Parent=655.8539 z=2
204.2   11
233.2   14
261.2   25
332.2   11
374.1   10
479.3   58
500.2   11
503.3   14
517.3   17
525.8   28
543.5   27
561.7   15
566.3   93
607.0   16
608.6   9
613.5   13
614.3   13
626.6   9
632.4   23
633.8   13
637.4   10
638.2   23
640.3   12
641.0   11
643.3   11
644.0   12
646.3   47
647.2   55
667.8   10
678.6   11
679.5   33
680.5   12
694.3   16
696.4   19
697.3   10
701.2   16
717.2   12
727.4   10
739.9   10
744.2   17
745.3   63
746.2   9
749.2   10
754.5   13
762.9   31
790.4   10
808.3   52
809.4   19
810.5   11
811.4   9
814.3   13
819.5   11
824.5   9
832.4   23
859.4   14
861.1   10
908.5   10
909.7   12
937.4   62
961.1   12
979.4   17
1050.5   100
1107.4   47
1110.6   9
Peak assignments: y9 (1050.5); y5 (566.3); b6 (745.3); y8 (937.4); y4 (479.3); precursor-H2O(2+) (647.2); y7 (808.3); b9 (1107.4); y6 (679.5); y9(2+) (525.8); b2 (261.2); b5 (632.4); b7 (832.4); y7 isotope (809.4); b8 (979.4); b4 (503.3); a2 (233.2); b5-H2O (614.3); b7-H2O (814.3); y6 isotope (680.5); y3 (332.2); y2 (204.2); b6-H2O (727.4); y7-H2O (790.4); b3 (374.1); b6 isotope (746.2)
Interpretation: LFLEELSFQGK, probability 0.99
Modifications: none; Calculated monoisotopic mass: 1309.6918 Da; Precursor error: +1.1 ppm; Explained intensity: 61%; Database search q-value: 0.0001; Stretches of unproven order: L1-F2, G10-K11

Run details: The study's record names Bathymodiolus thermophilus and Bathymodiolus azoricus. Sample conditions: material: gill tissue. The digesting enzyme was trypsin. Fragment masses are of low resolution, good to about 0.5 m/z.